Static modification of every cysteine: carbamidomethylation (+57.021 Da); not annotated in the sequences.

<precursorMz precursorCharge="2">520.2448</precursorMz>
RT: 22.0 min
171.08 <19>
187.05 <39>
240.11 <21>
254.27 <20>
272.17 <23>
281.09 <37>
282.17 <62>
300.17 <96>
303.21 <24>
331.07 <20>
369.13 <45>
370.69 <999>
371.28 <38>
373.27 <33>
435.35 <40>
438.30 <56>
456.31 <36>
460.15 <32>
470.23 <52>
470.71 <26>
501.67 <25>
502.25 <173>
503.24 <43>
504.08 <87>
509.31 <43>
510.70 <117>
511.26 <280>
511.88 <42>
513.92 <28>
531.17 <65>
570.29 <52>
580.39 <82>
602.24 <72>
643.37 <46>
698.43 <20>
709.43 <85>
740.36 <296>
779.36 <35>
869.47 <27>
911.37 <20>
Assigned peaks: 171.08 (b2), 303.21 (a3), 331.07 (b3), 435.35 (y7^2+), 438.30 (y3), 460.15 (b4), 470.71 (y8^2+), 509.31 (y4), 511.26 (parent-H2O^2+), 531.17 (b5), 580.39 (y5), 602.24 (b6), 709.43 (y6), 869.47 (y7)
Interpretation: [+27.9949]-AACEAAYKK
How sure: good
Competing matches: nothing close
Molecular formula: C44H70N12O15S
Explained intensity: 26%
Bonds covered: 6 of 8
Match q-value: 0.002
Taxon: Prymnesium parvum
Order taken from the database: Y7-K9

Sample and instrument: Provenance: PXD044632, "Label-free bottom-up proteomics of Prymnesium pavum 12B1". Derived from Prymnesium parvum. Conditions of this sample: strain: 12B1; material: lyophilized cell pellet; extract: tryptic peptides (urea/SDS lysate). Digestion protease: trypsin. Which instrument and fragmentation? Orbitrap Fusion and CID. The fragment scans are low resolution (about ±0.5 m/z).